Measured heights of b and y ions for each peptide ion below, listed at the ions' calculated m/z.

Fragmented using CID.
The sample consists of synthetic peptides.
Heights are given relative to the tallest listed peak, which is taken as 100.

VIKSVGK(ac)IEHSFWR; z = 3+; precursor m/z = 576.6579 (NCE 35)
758.407|100 (y12++),
694.359|78 (y11++),
498.808|22 (b9++),
650.844|19 (y10++),
567.338|11 (b10++),
601.309|10 (y9++),
595.299|6 (y4),
732.358|5 (y5),
213.160|4 (b2),
366.682|4 (y5++),
508.267|4 (y3),
527.355|4 (b5),
996.609|4 (b9),
361.198|3 (y2),
428.287|3 (b4),
861.400|3 (y6),
431.204|2 (y6++),
754.482|2 (b7),
867.566|2 (b8),
974.484|2 (y7),
341.255|1 (b3),
610.854|1 (b11++),
684.388|1 (b12++),
777.427|1 (b13++),
814.949|1 (y13++)

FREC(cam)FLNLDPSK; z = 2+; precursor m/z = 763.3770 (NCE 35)
1195.556|100 (b9),
331.198|41 (y3),
1080.530|9 (b8),
853.403|6 (b6),
967.445|5 (b7),
673.352|4 (y6),
446.225|3 (y4),
234.145|2 (y2),
559.309|2 (y5),
740.318|2 (b5),
1222.577|2 (y10),
1379.641|2 (b11),
786.436|1 (y7),
1093.535|1 (y9)

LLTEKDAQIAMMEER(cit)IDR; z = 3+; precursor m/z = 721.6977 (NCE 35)
937.474|100 (b16++),
542.306|95 (b10++),
994.987|79 (b17++),
880.932|67 (b15++),
673.346|61 (b12++),
802.389|61 (b14++),
403.230|57 (y3),
607.826|56 (b11++),
818.400|48 (y6),
290.146|47 (y2),
689.358|37 (y5),
949.441|36 (y7),
1083.604|27 (b10),
506.787|25 (b9++),
737.868|24 (b13++),
560.315|23 (y4),
1080.481|23 (y8),
899.483|20 (b8),
1012.567|20 (b9),
1214.645|18 (b11),
968.959|11 (y16++),
540.744|10 (y8++),
700.388|10 (b6),
475.224|9 (y7++),
1151.518|9 (y9),
585.361|6 (b5),
696.834|6 (y11++),
632.805|5 (y10++),
771.425|5 (b7),
1345.685|5 (b12),
457.266|4 (b4),
576.263|4 (y9++),
227.175|3 (b2),
450.245|3 (b8++),
1474.728|3 (b13),
328.223|2 (b3),
386.216|2 (b7++),
789.866|2 (y13++),
918.435|2 (y15++),
350.697|1 (b6++),
409.704|1 (y6++),
1025.501|1 (y17++)

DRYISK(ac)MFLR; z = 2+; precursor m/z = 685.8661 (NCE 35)
628.353|100 (y9++),
823.449|10 (y6),
1099.597|10 (y8),
936.534|9 (y7),
1196.613|6 (b9),
1083.529|5 (b8),
805.420|3 (b6),
272.135|2 (b2),
435.271|2 (y3),
566.312|2 (y4),
736.417|2 (y5),
548.283|1 (b4)

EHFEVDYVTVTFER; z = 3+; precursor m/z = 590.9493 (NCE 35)
552.278|100 (y4),
752.394|47 (y6),
510.227|46 (b8++),
451.230|39 (y3),
651.346|33 (y5),
660.809|28 (b11++),
560.751|27 (b9++),
920.378|20 (b7),
376.701|16 (y6++),
1019.447|16 (b8),
610.285|15 (b10++),
460.693|13 (b7++),
304.162|10 (y2),
543.220|10 (b4),
734.343|8 (b12++),
798.864|8 (b13++),
426.235|6 (y7++),
757.315|6 (b6),
226.119|3 (y3++),
326.177|3 (y5++),
507.766|3 (y8++),
821.399|3 (y13++),
1120.495|3 (b9),
175.119|2 (y1),
642.288|2 (b5),
851.462|2 (y7),
679.335|1 (y11++)

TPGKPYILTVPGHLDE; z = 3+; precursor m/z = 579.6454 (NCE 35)
667.305|100 (y6),
535.816|28 (b10++),
384.224|18 (b4),
486.282|17 (b9++),
867.421|11 (y8),
334.156|8 (y6++),
435.758|8 (b8++),
766.373|8 (y7),
795.438|7 (b15++),
513.230|6 (y4),
757.424|6 (b7),
870.508|5 (b8),
490.756|4 (y9++),
1070.625|4 (b10),
570.252|3 (y5),
737.924|3 (b14++),
971.556|3 (b9),
379.216|2 (b7++),
434.214|2 (y8++),
481.277|2 (b5),
769.914|2 (y14++),
681.382|1 (b13++)

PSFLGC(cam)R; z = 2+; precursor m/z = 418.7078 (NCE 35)
652.324|100 (y5),
392.171|87 (y3),
505.255|66 (y4),
739.356|51 (y6),
332.160|39 (b3),
185.092|37 (b2),
175.119|28 (y1),
445.245|21 (b4),
326.665|14 (y5++),
335.150|12 (y2),
370.181|6 (y6++),
662.297|6 (b6),
502.266|5 (b5),
253.131|3 (y4++)

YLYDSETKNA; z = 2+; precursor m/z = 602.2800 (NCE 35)
927.405|100 (y8),
557.756|73 (b9++),
1000.462|51 (b8),
277.155|45 (b2),
764.342|29 (y7),
649.315|20 (y6),
555.245|15 (b4),
440.218|13 (b3),
433.241|11 (y4),
204.098|10 (y2),
872.367|10 (b7),
464.206|9 (y8++),
562.283|9 (y5),
771.320|9 (b6),
332.193|6 (y3),
500.735|4 (b8++),
642.277|4 (b5),
1040.490|4 (y9),
520.748|2 (y9++),
1114.505|1 (b9)